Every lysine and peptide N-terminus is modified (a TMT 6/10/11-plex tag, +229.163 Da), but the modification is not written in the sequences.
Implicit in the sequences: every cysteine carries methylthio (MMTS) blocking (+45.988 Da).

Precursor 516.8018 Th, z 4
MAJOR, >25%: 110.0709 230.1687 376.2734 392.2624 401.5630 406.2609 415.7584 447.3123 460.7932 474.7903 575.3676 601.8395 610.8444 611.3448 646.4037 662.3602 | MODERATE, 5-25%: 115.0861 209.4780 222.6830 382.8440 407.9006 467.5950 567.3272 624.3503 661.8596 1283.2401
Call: KSHHANSPTAGAAK
Confidence: 99%
Molecular formula: C81[13C]12H153N24[15N]3O25
Calculated monoisotopic mass: 2063.1845 Da
Backbone bonds with an ion: 8 of 13
Observed mass: 2063.178 Da
Ions assigned: 110.0709 immonium H, 230.1687 tag ion, 376.2734 y1, 406.2609 b3^2, 447.3123 y2, 474.7903 b4^2, 567.3272 b6^2, 575.3676 y4, 601.8395 b7-H2O^2, 610.8444 b7^2, 646.4037 y5

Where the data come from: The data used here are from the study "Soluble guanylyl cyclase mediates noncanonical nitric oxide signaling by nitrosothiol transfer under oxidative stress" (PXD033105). Organisms in this study: Mus musculus and Rattus norvegicus. Digestion enzyme: trypsin. The peptides were measured on Q Exactive HF.